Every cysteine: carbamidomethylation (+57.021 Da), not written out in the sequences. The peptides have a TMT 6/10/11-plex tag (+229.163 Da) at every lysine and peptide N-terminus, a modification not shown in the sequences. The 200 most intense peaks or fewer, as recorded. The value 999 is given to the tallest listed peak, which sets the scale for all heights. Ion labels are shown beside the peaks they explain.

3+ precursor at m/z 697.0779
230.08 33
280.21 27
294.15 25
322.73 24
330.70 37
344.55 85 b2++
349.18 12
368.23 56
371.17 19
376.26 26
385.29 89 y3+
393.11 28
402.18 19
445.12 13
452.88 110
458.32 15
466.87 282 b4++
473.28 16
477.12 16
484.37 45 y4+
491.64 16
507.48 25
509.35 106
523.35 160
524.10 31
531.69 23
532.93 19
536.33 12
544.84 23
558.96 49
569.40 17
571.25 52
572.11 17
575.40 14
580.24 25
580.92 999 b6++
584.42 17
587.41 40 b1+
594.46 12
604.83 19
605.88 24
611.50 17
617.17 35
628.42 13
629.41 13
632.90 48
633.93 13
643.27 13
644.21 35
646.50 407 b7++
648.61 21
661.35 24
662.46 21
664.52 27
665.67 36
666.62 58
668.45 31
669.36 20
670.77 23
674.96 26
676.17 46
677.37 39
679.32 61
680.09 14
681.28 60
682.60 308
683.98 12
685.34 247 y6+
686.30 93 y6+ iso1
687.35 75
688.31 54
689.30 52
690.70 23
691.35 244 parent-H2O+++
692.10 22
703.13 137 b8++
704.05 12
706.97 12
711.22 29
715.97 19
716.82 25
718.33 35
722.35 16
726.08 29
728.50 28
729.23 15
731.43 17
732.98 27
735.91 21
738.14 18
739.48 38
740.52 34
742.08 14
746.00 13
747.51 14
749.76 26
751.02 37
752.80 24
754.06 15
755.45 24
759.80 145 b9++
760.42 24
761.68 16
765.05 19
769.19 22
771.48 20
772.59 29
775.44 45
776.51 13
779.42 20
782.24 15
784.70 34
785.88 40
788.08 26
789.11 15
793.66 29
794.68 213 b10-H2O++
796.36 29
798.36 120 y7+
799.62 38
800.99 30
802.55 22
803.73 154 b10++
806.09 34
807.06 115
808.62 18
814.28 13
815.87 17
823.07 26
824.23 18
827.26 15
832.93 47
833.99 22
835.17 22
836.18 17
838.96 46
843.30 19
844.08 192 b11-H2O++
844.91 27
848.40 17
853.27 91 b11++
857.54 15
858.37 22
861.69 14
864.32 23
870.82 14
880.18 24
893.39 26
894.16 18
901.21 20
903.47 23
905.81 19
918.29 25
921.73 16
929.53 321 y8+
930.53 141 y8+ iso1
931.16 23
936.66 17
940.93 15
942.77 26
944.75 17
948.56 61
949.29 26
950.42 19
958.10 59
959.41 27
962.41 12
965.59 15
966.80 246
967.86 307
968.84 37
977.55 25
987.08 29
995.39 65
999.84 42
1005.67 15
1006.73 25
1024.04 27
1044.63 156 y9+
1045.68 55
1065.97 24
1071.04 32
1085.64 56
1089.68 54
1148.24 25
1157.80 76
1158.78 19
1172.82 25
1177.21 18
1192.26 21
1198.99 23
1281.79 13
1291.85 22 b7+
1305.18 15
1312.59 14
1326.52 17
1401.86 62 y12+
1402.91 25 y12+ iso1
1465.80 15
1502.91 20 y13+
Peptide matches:
1) KTPFIDMINSVPLR 0.99
PTMs: only the fixed ones; Calculated monoisotopic mass: 2088.2171 Da; Error: -2.5 ppm; Explained intensity: 43%; Bonds covered: 10 of 13; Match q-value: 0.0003; Protein: Non-lysosomal glucosylceramidase (GBA2, Q9HCG7); Precursor neutral mass: 2088.212 Da

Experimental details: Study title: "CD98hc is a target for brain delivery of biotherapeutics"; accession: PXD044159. Organism of origin: Homo sapiens. The protein sample was treated with trypsin for digestion. Mass spectrometer Orbitrap Fusion, fragmentation CID. MS2 resolution: low (0.5 m/z tolerance).